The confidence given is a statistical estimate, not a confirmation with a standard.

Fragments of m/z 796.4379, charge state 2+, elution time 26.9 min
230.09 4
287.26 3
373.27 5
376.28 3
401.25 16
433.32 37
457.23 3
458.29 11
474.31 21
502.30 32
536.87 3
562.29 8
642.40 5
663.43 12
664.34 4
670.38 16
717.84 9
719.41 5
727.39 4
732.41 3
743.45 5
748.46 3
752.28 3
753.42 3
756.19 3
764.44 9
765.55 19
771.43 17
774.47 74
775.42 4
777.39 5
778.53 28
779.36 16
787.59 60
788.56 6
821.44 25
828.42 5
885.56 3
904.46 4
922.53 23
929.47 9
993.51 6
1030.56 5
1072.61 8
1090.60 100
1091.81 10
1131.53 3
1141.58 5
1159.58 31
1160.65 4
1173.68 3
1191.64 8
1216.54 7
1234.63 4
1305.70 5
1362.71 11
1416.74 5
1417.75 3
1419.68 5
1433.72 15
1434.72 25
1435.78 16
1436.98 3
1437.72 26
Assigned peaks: 376.28 y1 | 433.32 y2 | 562.29 y3 | 663.43 y4 | 764.44 y5 | 821.44 y6 | 922.53 y7 | 993.51 y8 | 1090.60 y9 | 1191.64 y10 | 1305.70 y11 | 287.26 b1 | 401.25 b2 | 502.30 b3 | 670.38 b5 | 771.43 b6 | 828.42 b7 | 929.47 b8 | 1030.56 b9 | 1159.58 b10 | 1216.54 b11 | 904.46 y7-H2O | 1072.61 y9-H2O | 1173.68 y10-H2O | 1141.58 b10-H2O | 373.27 a2 | 474.31 a3 | 642.40 a5 | 743.45 a6 | 1131.53 a10 | 787.59 prec-H2O^2 | 664.34 y4 iso1 | 1160.65 b10 iso1
Call: (tmt)-GNTPATGTTQ(deam)GK(tmt) - 0.99
Chemical formula: C61[13C]8H116N16[15N]2O24 | Precursor error: -0.4 ppm | Matched intensity: 60% | Cleavages seen: 11 of 11 | Source protein: Ribosome-binding protein 1 (RRBP1, Q9P2E9) | Position in protein: 189-200 | Measured neutral mass: 1590.861 Da

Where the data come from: The sample is from Homo sapiens. Sample details: fraction: 18. Digestion of the proteins employed trypsin. Instrument and fragmentation method: Orbitrap Fusion Lumos, CID. MS2 resolution: low (0.5 m/z tolerance).